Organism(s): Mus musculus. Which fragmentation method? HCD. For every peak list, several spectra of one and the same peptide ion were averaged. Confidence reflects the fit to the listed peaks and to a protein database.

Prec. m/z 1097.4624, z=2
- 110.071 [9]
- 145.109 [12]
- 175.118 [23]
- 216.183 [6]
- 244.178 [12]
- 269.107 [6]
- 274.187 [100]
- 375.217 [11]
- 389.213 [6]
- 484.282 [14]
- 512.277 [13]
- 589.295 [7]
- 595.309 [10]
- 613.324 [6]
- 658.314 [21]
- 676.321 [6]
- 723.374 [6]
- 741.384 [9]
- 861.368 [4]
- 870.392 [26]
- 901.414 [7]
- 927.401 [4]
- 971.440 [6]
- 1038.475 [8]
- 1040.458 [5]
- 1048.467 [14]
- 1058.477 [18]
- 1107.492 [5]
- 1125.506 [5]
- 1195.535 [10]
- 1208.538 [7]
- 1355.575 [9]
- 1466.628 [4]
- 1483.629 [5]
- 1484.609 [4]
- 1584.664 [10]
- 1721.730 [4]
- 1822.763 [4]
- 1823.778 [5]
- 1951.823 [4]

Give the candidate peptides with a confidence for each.
[iTRAQ4plex]-VMHTQC[Carbamidomethyl]HSTPDS[Phospho]AEDVR
Confidence: probable
Could also be: [iTRAQ4plex]-VMHTQC[Carbamidomethyl]HST[Phospho]PDSAEDVR - unlikely

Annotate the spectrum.
110.071 imm H, 145.109 tag ion, 175.118 y1+, 216.183 a1+, 244.178 b1+, 269.107 internal-MH, 274.187 y2+, 375.217 b2+, 389.213 y3+, 484.282 a3+, 512.277 b3+, 589.295 y5+, 595.309 b4-H2O+, 613.324 b4+, 658.314 y6-H3PO4+, 723.374 b5-H2O+, 741.384 b5+, 861.368 y15-H3PO4++, 870.392 y8-H3PO4+, 901.414 b6+, 971.440 y9-H3PO4+, 1038.475 b7+, 1048.467 prec-H3PO4++, 1058.477 y10-H3PO4+, 1107.492 b8-H2O+, 1125.506 b8+, 1195.535 y11-H3PO4+, 1208.538 b9-H2O+, 1355.575 y12-H3PO4+, 1483.629 y13-H3PO4+, 1484.609 y13-H3PO4+ iso1, 1584.664 y14-H3PO4+, 1721.730 y15-H3PO4+, 1822.763 b15-H3PO4+, 1823.778 b15-H3PO4+ iso1

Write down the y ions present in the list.
y1, y2, y3 and y5.